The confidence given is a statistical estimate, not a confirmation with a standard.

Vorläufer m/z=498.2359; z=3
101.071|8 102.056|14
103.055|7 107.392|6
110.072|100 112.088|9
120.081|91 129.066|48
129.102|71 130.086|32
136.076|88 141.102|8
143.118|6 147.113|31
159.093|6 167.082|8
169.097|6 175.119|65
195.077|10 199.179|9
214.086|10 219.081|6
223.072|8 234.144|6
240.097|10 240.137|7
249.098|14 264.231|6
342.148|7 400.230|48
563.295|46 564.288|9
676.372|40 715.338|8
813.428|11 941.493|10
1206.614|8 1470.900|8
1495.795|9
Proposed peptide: EQFM(ox)QHLYPQR - 0.99
Chemical formula: C66H97N19O19S; Explained intensity: 60%; Backbone bonds with an ion: 6 of 10; Protein: tRNA wybutosine-synthesizing protein 5 (TYW5, A2RUC4); Organism: Homo sapiens; Order not shown by the fragments: E1-M4, P9-Q10
Peaks accounted for:
101.071	immonium Q
102.056	a1
110.072	immonium H
112.088	immonium R-17
120.081	immonium F
136.076	immonium Y
175.119	y1
240.097	b2-18
400.230	y3
563.295	y4
676.372	y5
813.428	y6
941.493	y7

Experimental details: Species: Homo sapiens. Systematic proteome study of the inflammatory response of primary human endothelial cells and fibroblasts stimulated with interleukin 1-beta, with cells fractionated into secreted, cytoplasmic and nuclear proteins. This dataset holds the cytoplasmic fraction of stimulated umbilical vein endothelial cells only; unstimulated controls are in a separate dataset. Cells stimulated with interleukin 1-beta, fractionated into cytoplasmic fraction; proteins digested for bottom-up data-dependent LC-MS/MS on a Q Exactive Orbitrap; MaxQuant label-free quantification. Sample details: strain: HUVEC (primary human umbilical vein endothelial cells); material: endothelial cells; treatment: interleukin 1-beta; extract: cytoplasmic fraction; method: Q Exactive, data-dependent acquisition, label-free. Protease for the digest: trypsin. Fragmented using HCD.